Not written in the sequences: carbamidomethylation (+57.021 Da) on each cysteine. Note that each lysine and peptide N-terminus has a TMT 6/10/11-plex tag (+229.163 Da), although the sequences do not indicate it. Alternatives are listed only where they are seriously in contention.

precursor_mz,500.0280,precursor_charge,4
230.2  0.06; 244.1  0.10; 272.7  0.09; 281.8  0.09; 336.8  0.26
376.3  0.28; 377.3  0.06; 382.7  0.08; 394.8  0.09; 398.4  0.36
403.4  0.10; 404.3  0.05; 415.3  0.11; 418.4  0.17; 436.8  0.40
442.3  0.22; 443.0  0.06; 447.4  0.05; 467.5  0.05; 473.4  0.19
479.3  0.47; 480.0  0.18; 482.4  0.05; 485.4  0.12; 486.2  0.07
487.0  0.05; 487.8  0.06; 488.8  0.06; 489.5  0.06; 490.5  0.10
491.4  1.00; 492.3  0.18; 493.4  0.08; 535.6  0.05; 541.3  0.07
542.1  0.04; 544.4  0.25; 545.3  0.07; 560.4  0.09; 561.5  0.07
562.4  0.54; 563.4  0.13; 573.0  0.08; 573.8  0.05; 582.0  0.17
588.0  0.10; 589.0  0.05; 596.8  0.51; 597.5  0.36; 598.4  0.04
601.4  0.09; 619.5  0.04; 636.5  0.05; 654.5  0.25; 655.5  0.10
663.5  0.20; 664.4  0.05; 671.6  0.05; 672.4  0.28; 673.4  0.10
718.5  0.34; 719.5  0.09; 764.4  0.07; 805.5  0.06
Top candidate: NAEQYKDQADK (confidence 99%)
Theoretical neutral mass: 1996.0834 Da
Matched intensity: 50%
Cleavages seen: 8 of 10
Taxon: Homo sapiens
Peak identities: [(281.8, "y3++"), (376.3, "y1+"), (377.3, "y1+ isotope"), (403.4, "y5++"), (415.3, "b2+"), (418.4, "b5++"), (491.4, "y2+"), (492.3, "y2+ isotope"), (544.4, "b3+"), (562.4, "y3+"), (563.4, "y3+ isotope"), (573.0, "y6-H2O++"), (582.0, "y6++"), (588.0, "b6-H2O++"), (596.8, "b6++"), (654.5, "b7++ or y7-H2O++"), (663.5, "y7++"), (672.4, "b4+"), (718.5, "b8++"), (805.5, "y5+")]

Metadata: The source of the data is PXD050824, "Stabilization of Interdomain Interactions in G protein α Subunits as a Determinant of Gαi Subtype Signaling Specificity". Sample organism: Homo sapiens. The peptides come from proteins digested with trypsin. Spectra were acquired by CID fragmentation; the instrument was Orbitrap Fusion. Expect fragment mass errors of up to 0.5 m/z.